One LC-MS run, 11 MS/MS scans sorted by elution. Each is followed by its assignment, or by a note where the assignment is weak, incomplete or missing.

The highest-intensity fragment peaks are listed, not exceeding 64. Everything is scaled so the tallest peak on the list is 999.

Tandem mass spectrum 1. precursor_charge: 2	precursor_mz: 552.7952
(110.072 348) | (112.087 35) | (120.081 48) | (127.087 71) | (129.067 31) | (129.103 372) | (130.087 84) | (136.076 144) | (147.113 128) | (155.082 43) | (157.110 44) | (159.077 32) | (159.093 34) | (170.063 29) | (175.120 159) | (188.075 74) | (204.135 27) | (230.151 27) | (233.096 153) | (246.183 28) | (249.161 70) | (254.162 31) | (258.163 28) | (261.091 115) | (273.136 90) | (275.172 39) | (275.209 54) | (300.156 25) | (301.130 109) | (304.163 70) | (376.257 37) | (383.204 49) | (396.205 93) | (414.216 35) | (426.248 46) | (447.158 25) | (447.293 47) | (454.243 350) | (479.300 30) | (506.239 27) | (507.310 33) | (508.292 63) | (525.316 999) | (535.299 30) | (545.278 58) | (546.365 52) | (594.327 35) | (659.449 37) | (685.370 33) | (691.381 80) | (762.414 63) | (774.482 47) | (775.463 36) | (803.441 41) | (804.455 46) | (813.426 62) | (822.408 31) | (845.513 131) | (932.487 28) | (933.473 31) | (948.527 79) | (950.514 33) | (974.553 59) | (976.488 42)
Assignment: HYLPN[Deamidated]GFKK
Certainty: probable
Other contenders: nothing close
Explained peaks: [(147.113, "y1"), (275.209, "y2"), (479.300, "y4"), (594.327, "y5"), (691.381, "y6"), (301.130, "b2"), (414.216, "b3"), (129.103, "y1-H2O"), (130.087, "y1-NH3"), (396.205, "b3-H2O"), (273.136, "a2"), (545.278, "int(PN[Deamidated]GFK)"), (110.072, "immonium H"), (120.081, "immonium F"), (136.076, "immonium Y")]

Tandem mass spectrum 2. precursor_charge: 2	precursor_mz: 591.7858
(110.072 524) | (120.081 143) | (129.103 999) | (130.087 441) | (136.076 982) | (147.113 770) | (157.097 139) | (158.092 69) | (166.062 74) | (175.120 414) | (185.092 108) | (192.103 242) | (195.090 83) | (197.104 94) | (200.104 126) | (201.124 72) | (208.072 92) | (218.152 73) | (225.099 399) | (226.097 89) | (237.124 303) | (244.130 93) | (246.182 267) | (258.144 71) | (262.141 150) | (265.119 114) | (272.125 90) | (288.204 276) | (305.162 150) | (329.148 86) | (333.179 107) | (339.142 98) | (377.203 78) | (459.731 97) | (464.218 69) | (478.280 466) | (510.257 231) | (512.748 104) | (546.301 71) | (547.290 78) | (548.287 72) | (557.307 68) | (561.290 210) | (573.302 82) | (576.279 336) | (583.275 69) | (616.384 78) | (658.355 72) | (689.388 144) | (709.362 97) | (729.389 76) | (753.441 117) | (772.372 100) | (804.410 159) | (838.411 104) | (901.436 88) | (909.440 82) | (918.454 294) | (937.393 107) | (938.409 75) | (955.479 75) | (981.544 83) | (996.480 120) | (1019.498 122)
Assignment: YTNDKGEEVK
Certainty: secure
Other contenders: nothing close
Explained peaks: [(147.113, "y1"), (246.182, "y2"), (561.290, "y5"), (689.388, "y6"), (804.410, "y7"), (918.454, "y8"), (459.731, "y8++"), (1019.498, "y9"), (510.257, "y9++"), (265.119, "b2"), (937.393, "b8"), (129.103, "y1-H2O"), (130.087, "y1-NH3"), (901.436, "y8-NH3"), (237.124, "a2"), (583.275, "precursor-NH3++"), (136.076, "immonium Y")]

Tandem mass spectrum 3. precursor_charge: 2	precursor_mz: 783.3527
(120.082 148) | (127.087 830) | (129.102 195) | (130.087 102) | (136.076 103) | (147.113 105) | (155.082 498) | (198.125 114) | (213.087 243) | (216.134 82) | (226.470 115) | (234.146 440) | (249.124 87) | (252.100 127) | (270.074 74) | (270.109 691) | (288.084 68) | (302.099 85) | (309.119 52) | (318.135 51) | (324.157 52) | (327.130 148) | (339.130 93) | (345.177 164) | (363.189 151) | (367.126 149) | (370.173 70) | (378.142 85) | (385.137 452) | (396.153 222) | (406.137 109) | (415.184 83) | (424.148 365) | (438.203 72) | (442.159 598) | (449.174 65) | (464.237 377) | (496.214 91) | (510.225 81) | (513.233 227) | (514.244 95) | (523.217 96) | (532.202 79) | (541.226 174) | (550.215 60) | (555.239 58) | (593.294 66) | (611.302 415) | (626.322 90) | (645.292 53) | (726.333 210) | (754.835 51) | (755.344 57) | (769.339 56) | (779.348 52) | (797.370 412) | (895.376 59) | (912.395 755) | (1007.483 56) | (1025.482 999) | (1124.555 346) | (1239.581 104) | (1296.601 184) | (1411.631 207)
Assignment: no reliable match

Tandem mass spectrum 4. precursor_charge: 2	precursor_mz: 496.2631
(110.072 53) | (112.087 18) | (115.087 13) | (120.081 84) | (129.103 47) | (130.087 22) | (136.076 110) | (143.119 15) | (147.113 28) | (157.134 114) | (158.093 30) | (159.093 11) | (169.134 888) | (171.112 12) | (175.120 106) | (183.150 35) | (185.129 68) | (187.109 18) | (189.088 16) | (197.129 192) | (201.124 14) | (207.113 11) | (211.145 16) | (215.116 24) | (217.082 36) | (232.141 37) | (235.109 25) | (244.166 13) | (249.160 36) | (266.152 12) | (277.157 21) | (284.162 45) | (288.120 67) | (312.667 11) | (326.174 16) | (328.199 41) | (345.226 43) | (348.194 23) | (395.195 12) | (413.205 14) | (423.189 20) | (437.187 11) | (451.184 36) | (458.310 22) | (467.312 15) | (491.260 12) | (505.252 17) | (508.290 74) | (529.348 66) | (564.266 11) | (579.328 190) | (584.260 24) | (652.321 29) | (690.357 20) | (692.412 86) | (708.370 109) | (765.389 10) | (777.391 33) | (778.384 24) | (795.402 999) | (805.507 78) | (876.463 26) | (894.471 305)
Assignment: PVSEAYLGR
Certainty: secure
Other contenders: nothing close
Explained peaks: [(175.120, "y1"), (232.141, "y2"), (345.226, "y3"), (508.290, "y4"), (579.328, "y5"), (708.370, "y6"), (795.402, "y7"), (894.471, "y8"), (197.129, "b2"), (284.162, "b3"), (413.205, "b4"), (158.093, "y1-NH3"), (215.116, "y2-NH3"), (328.199, "y3-NH3"), (491.260, "y4-NH3"), (690.357, "y6-H2O"), (777.391, "y7-H2O"), (778.384, "y7-NH3"), (876.463, "y8-H2O"), (266.152, "b3-H2O"), (395.195, "b4-H2O"), (169.134, "a2"), (143.119, "int(LG-CO)"), (171.112, "int(LG)"), (187.109, "int(VS)"), (189.088, "int(SE-CO)"), (207.113, "int(AY-CO)"), (217.082, "int(SE)"), (235.109, "int(AY)"), (249.160, "int(YL-CO)"), (277.157, "int(YL)"), (288.120, "int(SEA)"), (348.194, "int(AYL)"), (451.184, "int(SEAY)"), (112.087, "immonium R-NH3"), (136.076, "immonium Y")]

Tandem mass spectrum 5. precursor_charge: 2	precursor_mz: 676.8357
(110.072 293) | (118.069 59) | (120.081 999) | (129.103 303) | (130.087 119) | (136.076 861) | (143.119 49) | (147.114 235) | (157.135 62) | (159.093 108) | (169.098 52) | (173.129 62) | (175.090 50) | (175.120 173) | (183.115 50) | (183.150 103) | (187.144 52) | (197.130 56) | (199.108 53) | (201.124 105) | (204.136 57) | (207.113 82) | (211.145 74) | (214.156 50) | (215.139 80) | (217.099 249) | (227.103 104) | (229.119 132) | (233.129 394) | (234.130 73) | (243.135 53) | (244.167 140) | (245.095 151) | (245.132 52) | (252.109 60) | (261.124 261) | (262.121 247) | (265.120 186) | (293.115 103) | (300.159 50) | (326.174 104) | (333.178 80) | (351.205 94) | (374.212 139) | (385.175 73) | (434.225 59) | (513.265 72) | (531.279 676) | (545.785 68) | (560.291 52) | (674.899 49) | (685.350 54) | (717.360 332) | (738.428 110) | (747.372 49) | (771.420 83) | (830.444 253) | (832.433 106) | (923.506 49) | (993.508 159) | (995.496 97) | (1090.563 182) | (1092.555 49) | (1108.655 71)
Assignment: FNPYLWPTGEK isolated at M+1
Certainty: probable
Other contenders: nothing close
Explained peaks: [(147.114, "y1"), (333.178, "y3"), (434.225, "y4"), (531.279, "y5"), (717.360, "y6"), (830.444, "y7"), (993.508, "y8"), (1090.563, "y9"), (545.785, "y9++"), (262.121, "b2"), (129.103, "y1-H2O"), (130.087, "y1-NH3"), (513.265, "y5-H2O"), (245.095, "b2-NH3"), (199.108, "int(PT)"), (233.129, "int(PY-CO)"), (261.124, "int(PY)"), (374.212, "int(PYL)"), (385.175, "int(PTGE)"), (560.291, "int(PYLW)"), (120.081, "immonium F"), (136.076, "immonium Y"), (159.093, "immonium W")]

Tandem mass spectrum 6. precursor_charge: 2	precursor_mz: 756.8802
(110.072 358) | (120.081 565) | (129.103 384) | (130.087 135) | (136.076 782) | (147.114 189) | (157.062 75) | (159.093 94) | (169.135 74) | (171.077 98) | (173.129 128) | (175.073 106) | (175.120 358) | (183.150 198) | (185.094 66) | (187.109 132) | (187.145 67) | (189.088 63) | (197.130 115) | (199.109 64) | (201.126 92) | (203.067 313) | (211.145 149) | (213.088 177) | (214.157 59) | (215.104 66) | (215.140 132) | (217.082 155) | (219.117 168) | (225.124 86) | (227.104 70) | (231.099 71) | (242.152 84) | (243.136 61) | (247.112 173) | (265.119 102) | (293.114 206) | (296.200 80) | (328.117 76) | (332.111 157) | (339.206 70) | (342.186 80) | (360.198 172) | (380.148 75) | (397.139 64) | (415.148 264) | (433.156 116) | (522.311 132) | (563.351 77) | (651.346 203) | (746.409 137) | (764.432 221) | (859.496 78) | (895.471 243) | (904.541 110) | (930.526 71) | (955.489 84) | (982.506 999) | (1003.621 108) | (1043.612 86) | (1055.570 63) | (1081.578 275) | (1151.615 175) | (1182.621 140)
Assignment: SDETIAMIEAYLR isolated at M+1
Certainty: probable
Other contenders: nothing close
Explained peaks: [(175.120, "y1"), (522.311, "y4"), (651.346, "y5"), (764.432, "y6"), (895.471, "y7"), (203.067, "b2"), (332.111, "b3"), (433.156, "b4"), (746.409, "y6-H2O"), (415.148, "b4-H2O"), (175.073, "a2"), (136.076, "immonium Y")]

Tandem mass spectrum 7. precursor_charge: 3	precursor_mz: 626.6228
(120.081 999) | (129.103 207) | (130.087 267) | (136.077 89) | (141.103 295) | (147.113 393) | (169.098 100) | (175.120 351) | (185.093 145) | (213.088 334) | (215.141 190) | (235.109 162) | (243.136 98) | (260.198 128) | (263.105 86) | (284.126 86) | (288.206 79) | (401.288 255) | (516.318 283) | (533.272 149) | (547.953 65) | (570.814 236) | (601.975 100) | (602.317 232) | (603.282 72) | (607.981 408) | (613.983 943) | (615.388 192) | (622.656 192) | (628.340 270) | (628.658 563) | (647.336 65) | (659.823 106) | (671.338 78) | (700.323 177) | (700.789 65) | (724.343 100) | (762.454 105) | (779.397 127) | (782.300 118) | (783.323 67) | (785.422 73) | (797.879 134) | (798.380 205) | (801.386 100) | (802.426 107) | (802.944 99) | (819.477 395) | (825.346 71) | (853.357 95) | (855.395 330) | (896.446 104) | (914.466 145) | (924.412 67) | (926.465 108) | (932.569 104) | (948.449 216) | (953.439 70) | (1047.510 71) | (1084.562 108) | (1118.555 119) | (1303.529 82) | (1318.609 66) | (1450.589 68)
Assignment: APDFEAEAVFDQEFIK plus a sodium ion in place of a proton (+21.982 Da), site not determined
Certainty: probable
Other contenders: nothing close
Explained peaks: [(147.113, "y1"), (260.198, "y2"), (801.386, "y6"), (948.449, "y7"), (1047.510, "y8"), (1118.555, "y9"), (659.823, "y11++"), (724.343, "y12++"), (797.879, "y13++"), (855.395, "y14++"), (169.098, "b2"), (284.126, "b3"), (129.103, "y1-H2O"), (130.087, "y1-NH3"), (141.103, "a2"), (120.081, "immonium F"), (798.380, "y13++ iso1")]

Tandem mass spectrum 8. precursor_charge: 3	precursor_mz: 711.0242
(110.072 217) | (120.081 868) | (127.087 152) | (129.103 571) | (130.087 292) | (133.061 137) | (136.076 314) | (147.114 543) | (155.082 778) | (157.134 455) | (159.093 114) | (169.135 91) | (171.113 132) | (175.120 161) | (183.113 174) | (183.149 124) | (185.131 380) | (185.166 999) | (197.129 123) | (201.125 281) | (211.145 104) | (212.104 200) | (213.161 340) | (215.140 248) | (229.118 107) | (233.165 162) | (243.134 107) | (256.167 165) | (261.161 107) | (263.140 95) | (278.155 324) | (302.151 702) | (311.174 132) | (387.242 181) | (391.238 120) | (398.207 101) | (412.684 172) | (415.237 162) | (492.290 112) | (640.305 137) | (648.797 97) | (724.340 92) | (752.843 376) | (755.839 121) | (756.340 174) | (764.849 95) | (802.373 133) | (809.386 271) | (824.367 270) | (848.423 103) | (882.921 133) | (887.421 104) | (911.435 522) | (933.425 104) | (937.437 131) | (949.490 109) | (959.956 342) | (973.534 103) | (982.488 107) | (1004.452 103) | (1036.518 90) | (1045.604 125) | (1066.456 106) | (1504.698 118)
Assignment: VLPGFLGGSADLASSNMTLMK, carrying a sodium ion in place of a proton (+21.982 Da) at an undetermined site
Certainty: probable
Other contenders: nothing close
Explained peaks: [(147.114, "y1"), (278.155, "y2"), (391.238, "y3"), (492.290, "y4"), (911.435, "y8"), (982.488, "y9"), (724.340, "y14++"), (1504.698, "y15"), (752.843, "y15++"), (809.386, "y16++"), (882.921, "y17++"), (959.956, "y19++"), (640.305, "y19+++"), (213.161, "b2"), (1036.518, "b11"), (129.103, "y1-H2O"), (130.087, "y1-NH3"), (185.166, "a2"), (302.151, "int(PGF)"), (415.237, "int(LPGF)"), (120.081, "immonium F")]

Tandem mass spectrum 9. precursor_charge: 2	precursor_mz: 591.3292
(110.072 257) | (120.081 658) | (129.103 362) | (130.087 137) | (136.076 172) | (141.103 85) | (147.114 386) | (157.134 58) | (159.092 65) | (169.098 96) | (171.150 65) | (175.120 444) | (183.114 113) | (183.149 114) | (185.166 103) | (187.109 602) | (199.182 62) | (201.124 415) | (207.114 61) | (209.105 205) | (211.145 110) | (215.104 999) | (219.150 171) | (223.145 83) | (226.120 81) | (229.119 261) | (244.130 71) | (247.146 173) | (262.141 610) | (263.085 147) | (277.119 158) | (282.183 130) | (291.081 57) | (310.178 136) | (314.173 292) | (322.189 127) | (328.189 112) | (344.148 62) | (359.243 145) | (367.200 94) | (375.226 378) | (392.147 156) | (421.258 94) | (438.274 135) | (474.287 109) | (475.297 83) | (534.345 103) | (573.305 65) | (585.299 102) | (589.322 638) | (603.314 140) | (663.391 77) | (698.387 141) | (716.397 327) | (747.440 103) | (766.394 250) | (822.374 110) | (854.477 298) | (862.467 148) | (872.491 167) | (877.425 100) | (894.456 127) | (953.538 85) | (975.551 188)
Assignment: no reliable match

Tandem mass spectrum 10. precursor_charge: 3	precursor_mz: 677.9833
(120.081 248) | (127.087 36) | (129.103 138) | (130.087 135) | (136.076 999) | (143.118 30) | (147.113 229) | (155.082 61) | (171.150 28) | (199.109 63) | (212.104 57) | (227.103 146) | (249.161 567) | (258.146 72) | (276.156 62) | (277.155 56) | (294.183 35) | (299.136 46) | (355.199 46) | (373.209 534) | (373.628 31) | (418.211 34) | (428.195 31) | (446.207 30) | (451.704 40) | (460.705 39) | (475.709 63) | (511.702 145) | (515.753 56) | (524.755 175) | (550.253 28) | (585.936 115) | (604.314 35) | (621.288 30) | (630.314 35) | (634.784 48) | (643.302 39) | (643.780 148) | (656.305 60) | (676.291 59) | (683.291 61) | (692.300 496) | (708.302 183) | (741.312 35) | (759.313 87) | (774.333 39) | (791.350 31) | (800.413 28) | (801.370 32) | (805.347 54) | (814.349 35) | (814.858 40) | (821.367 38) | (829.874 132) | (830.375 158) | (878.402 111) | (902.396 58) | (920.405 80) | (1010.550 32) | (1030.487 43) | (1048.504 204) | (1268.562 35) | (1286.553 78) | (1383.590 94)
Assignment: LYPGGSFFDPLGLAADPEK, carrying a calcium ion in place of two protons (+37.947 Da) at an undetermined site
Certainty: probable
Other contenders: nothing close
Explained peaks: [(147.113, "y1"), (276.156, "y2"), (373.209, "y3"), (630.314, "y6"), (800.413, "y8"), (1010.550, "y10"), (801.370, "y15++"), (829.874, "y16++"), (878.402, "y17++"), (585.936, "y17+++"), (277.155, "b2"), (129.103, "y1-H2O"), (130.087, "y1-NH3"), (258.146, "y2-H2O"), (355.199, "y3-H2O"), (821.367, "y16-NH3++"), (249.161, "a2"), (127.087, "int(PG-CO)"), (155.082, "int(PG)"), (199.109, "int(PE-CO)"), (212.104, "int(PGG)"), (227.103, "int(PE)"), (299.136, "int(PGGS)"), (446.207, "int(PGGSF)"), (120.081, "immonium F"), (136.076, "immonium Y"), (830.375, "y16++ iso1")]

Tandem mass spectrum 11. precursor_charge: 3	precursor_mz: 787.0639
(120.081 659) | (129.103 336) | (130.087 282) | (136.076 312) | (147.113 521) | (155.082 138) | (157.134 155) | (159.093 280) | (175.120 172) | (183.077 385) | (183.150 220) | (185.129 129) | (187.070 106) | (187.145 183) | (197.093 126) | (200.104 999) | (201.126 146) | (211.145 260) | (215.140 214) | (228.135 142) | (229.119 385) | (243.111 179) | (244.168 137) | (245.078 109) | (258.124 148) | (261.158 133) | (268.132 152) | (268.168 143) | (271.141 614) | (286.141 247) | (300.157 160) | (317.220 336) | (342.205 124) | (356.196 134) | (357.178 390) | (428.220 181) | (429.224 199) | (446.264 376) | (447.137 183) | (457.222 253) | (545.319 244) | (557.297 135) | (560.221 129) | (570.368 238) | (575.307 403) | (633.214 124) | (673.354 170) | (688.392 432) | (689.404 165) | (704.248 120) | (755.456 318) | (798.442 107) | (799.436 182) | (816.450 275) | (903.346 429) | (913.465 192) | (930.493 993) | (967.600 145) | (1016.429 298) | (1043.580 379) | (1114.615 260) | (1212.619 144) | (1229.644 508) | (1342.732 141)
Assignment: AQAWSDEDLLDALNQLEEGLK isolated at M+1
Certainty: probable
Other contenders: nothing close
Explained peaks: [(147.113, "y1"), (317.220, "y3"), (446.264, "y4"), (575.307, "y5"), (688.392, "y6"), (816.450, "y7"), (930.493, "y8"), (1043.580, "y9"), (1114.615, "y10"), (1229.644, "y11"), (1342.732, "y12"), (200.104, "b2"), (271.141, "b3"), (457.222, "b4"), (903.346, "b8"), (1016.429, "b9"), (129.103, "y1-H2O"), (130.087, "y1-NH3"), (557.297, "y5-H2O"), (798.442, "y7-H2O"), (913.465, "y8-NH3"), (1212.619, "y11-NH3"), (183.077, "b2-NH3"), (429.224, "a4"), (157.134, "int(AL-CO)"), (185.129, "int(AL)"), (187.070, "int(DA)"), (201.126, "int(DL-CO)"), (228.135, "int(LN)"), (229.119, "int(DL)"), (243.111, "int(NQ)"), (245.078, "int(DE)"), (258.124, "int(AW)"), (300.157, "int(LDA)"), (342.205, "int(DLL)"), (356.196, "int(LNQ)"), (447.137, "int(SDED)"), (159.093, "immonium W")]

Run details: Digestion enzyme: trypsin. The technique used to fragment the peptides was HCD.